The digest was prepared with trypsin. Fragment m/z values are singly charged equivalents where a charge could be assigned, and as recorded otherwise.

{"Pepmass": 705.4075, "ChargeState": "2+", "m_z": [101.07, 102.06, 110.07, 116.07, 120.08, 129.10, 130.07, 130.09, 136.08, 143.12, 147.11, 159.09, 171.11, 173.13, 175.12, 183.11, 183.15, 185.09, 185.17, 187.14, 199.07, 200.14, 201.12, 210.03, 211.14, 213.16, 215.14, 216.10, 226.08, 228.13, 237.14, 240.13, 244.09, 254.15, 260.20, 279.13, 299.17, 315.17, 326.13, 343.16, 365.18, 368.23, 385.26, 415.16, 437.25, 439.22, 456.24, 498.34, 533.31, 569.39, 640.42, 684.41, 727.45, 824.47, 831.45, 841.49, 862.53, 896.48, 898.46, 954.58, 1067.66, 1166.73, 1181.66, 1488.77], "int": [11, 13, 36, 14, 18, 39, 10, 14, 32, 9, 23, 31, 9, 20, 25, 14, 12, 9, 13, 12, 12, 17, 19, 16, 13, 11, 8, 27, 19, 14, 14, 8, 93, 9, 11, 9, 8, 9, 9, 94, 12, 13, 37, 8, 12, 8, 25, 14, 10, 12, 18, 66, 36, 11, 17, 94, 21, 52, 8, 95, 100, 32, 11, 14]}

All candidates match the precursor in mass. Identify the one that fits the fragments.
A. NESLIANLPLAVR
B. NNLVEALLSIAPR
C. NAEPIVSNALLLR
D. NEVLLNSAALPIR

Answer: D, NEVLLNSAALPIR.

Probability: 99%
Fragment ions: 175.12 y1; 385.26 y3; 498.34 y4; 640.42 y6; 727.45 y7; 841.49 y8; 954.58 y9; 1067.66 y10; 1166.73 y11; 244.09 b2; 343.16 b3; 456.24 b4; 368.23 y3-NH3; 824.47 y8-NH3; 226.08 b2-H2O; 326.13 b3-NH3; 439.22 b4-NH3; 216.10 a2; 315.17 a3; 183.15 LP-CO internal; 185.17 VL-CO internal; 200.14 LN-CO internal; 211.14 LP internal; 213.16 VL internal; 228.13 LN internal; 102.06 immonium E